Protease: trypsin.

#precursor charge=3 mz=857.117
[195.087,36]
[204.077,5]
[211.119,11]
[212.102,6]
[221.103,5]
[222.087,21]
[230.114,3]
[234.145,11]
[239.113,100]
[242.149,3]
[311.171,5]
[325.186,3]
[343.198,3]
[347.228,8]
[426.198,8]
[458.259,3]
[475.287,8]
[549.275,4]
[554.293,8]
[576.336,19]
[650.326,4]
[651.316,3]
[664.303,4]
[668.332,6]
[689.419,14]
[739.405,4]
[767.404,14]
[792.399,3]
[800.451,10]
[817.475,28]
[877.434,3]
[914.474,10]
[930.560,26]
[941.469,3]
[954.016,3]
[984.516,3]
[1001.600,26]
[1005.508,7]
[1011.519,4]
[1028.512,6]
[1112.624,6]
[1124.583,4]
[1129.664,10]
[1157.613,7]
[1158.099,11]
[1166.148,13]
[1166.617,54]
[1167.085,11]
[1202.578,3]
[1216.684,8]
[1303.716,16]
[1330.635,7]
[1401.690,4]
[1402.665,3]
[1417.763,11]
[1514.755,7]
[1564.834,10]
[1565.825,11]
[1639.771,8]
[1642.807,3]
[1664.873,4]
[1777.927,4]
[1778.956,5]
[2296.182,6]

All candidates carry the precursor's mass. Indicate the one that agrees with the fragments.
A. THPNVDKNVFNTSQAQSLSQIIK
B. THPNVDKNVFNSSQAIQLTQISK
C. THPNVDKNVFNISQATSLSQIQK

Answer: B
The counts of b and y ions that match are 9 for A, 20 for B and 9 for C.

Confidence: 99%
What each peak is: 211.119: a2 | 212.102: int. PN | 221.103: b2-H2O | 230.114: int. TQ | 234.145: y2 | 239.113: b2 | 242.149: int. IQ | 311.171: int. PNV | 343.198: int. VDK | 347.228: y3 | 426.198: int. PNVD | 458.259: y4-NH3 | 475.287: y4 | 549.275: b5 | 554.293: int. PNVDK | 576.336: y5 | 664.303: b6 | 668.332: b12-H2O++ | 689.419: y6 | 792.399: b7 | 800.451: y7-NH3 | 817.475: y7 | 930.560: y8 | 1001.600: y9 | 1005.508: b9 | 1112.624: y10-NH3 | 1129.664: y10 | 1157.613: y21-NH3++ | 1216.684: y11 | 1303.716: y12 | 1417.763: y13 | 1564.834: y14 | 1565.825: y14 13C | 1639.771: b15 | 1777.927: y16